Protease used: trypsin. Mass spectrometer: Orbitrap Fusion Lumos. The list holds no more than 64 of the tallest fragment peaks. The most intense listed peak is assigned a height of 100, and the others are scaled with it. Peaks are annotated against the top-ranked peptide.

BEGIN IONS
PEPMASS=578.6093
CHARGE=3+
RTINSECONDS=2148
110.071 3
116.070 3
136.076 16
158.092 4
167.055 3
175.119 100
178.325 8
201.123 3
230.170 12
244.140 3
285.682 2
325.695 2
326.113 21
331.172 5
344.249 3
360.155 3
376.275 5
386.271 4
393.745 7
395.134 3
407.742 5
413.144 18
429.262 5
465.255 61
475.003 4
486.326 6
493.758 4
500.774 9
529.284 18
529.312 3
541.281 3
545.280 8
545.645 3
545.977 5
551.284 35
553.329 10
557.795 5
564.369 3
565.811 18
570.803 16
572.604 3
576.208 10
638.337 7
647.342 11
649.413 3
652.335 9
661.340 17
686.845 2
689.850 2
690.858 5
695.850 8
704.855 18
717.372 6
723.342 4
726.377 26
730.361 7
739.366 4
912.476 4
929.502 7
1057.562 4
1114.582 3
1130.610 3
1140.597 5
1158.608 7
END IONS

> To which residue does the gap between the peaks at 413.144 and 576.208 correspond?
The gap comes to 163.064. The residue that fits is tyrosine (Y), residue mass 163.063.

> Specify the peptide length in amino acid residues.
13 residues in total.

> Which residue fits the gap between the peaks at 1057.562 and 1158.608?
Subtraction gives 101.046, which matches the residue mass of threonine (T) (101.048).

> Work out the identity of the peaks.
175.119: y(1) | 326.113: y(2) | 413.144: y(3) | 576.208: y(4) | 386.271: b(1) | 285.682: b(3)++ | 407.742: b(5)++ | 929.502: b(6) | 465.255: b(6)++ | 500.774: b(7)++ | 1057.562: b(8) | 529.284: b(8)++ | 1158.608: b(9) | 661.340: b(10)++ | 704.855: b(11)++ | 158.092: y(1)-NH3 | 395.134: y(3)-H2O | 553.329: b(3)-NH3 | 325.695: b(4)-NH3++ | 912.476: b(6)-NH3 | 1140.597: b(9)-H2O | 570.803: b(9)-H2O++ | 652.335: b(10)-H2O++ | 695.850: b(11)-H2O++ | 1130.610: a(9) | 572.604: parent-H2O+++ | 360.155: int(PFD) | 136.076: imm(Y) | 230.170: tag ion

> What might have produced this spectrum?
(tmt)-RPSPFDAGTYSC(triox)R
Assignment confidence: 90%